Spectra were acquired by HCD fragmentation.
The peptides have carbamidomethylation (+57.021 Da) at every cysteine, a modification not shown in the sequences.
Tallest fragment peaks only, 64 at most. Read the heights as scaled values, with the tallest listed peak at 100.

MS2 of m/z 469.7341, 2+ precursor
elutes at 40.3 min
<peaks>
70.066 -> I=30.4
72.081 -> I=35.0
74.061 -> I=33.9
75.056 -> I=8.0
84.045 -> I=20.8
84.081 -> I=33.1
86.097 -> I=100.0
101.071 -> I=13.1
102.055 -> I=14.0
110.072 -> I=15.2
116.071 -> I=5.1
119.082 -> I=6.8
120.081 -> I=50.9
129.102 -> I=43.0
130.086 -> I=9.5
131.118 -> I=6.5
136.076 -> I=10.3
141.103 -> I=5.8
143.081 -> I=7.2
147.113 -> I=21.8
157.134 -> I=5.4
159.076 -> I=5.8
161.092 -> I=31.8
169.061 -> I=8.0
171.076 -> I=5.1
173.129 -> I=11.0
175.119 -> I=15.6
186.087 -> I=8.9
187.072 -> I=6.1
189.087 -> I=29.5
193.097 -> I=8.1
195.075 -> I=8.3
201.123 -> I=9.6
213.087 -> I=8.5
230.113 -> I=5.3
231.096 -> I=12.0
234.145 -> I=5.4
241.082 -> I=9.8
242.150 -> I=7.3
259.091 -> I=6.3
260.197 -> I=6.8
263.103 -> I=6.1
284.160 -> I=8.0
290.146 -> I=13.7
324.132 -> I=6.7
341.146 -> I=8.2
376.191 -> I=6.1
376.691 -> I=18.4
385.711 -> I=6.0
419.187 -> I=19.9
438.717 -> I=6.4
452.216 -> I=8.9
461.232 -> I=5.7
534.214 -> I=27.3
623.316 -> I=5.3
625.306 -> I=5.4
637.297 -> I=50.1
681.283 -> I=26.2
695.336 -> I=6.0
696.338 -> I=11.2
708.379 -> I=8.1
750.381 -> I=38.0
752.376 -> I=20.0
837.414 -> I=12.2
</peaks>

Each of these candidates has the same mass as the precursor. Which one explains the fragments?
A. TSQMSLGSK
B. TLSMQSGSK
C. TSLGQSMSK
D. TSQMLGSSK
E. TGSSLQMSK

TSLGQSMSK, candidate C. The counts of b and y ions that match are 5 for A, 4 for B, 7 for C, 5 for D and 4 for E.

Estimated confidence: 99%
Matched peaks:
74.061	a_1
84.045	immonium Q-NH3
84.081	immonium K-NH3
86.097	immonium L/I
101.071	immonium Q
129.102	y_1-H2O
130.086	y_1-NH3
147.113	y_1
161.092	a_2
171.076	b_2-H2O
189.087	b_2
234.145	y_2
284.160	b_3-H2O
452.216	y_4
637.297	y_6
750.381	y_7
837.414	y_8